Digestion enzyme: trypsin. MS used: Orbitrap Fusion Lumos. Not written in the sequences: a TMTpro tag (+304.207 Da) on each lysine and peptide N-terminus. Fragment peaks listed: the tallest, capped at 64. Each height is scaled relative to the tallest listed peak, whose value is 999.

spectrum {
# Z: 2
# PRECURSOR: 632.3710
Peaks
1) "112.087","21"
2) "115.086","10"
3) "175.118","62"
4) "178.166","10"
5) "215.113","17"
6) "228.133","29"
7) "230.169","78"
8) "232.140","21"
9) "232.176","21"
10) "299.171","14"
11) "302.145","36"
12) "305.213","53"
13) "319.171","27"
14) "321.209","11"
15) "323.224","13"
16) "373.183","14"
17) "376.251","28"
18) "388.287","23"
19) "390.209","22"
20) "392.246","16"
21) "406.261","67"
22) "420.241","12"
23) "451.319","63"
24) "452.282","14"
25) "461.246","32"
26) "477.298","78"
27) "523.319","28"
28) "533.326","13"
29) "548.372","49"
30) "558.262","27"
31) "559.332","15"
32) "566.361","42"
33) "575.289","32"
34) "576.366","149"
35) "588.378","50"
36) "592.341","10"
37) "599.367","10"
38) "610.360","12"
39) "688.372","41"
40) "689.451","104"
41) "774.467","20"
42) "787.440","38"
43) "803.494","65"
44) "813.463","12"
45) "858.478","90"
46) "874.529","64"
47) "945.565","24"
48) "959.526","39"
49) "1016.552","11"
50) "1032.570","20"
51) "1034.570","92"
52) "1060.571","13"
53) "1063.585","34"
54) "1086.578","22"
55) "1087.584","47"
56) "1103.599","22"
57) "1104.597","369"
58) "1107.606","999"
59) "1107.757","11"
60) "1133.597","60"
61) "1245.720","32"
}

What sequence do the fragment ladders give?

Precursor: m/z 632.3710; charge: 2+; neutral mass: 1262.727 Da.

y ladder (C-terminus first), start = water + proton (19.018):
y1 175.118: +156.100 = R
y2 232.140: +57.022 = G
y3 319.171: +87.031 = S
y4 390.209: +71.038 = A
y5 461.246: +71.037 = A
y6 575.289: +114.043 = N
y7 688.372: +113.083 = L/I
y8 787.440: +99.068 = V
y9 858.478: +71.038 = A
Beyond the last y ion, up to the whole peptide (MH+): 405.26 = T with the terminal +304.21

The b series is read from the N-terminus and starts from a proton (1.007):
b1 406.261: +405.254 = T with the terminal +304.21
b2 477.298: +71.037 = A
b3 576.366: +99.068 = V
b4 689.451: +113.085 = L/I
b5 803.494: +114.043 = N
b6 874.529: +71.035 = A
b7 945.565: +71.036 = A
Last b ion to MH+ minus water: 300.16 = residues left unassigned

Result: TAVINAASGR, 1262.727 Da (calculated). The ladders do not distinguish L from I.

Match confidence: 99%
Interpreted peaks: b3+ at 576.366, b4+ at 689.451, y9+ at 858.478, b2+ at 477.298, b1+ at 406.261, b5+ at 803.494, b6+ at 874.529, y1+ at 175.118, cleaved tag at 305.213, a3+ at 548.372, y7+ at 688.372, y8+ at 787.440, y3-NH3+ at 302.145, y6+ at 575.289, y5+ at 461.246, y6-NH3+ at 558.262, y3+ at 319.171, b7+ at 945.565, y4+ at 390.209, imm R-NH3 at 112.087, y2+ at 232.140, y2-NH3+ at 215.113, y4-NH3+ at 373.183, int INA at 299.171